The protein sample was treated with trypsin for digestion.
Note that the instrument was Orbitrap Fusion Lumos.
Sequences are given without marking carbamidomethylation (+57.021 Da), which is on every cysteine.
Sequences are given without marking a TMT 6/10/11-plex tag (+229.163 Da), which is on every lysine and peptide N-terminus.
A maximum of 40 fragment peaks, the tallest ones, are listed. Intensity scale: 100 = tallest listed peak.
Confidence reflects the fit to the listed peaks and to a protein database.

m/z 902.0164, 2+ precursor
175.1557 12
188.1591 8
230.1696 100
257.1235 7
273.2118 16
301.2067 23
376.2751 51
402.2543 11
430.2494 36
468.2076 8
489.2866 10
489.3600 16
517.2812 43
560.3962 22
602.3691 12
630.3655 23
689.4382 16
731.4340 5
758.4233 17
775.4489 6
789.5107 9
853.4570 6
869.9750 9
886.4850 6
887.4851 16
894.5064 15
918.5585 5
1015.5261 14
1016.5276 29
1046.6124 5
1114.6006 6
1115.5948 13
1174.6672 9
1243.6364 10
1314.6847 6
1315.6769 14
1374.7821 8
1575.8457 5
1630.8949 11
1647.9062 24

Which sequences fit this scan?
{"AESLQQEVEALK": "99%"}

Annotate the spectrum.
mz,ion
230.17,intact tag
376.28,y1
517.28,b3
430.25,b2
630.37,b4
301.21,b1
560.40,y3
758.42,b5
273.21,a1
489.36,y2
689.44,y4
1015.53,b7
602.37,a4
402.25,a2
1243.64,b9
489.29,a3
257.12,internal-QQ
1114.60,b8
886.49,b6

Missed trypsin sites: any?
The peptide contains none.

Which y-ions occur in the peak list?
y1, y2, y3 and y4.

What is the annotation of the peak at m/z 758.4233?
The peak at m/z 758.4233 belongs to b5, i.e. the first 5 residues (AESLQ), charge 1+.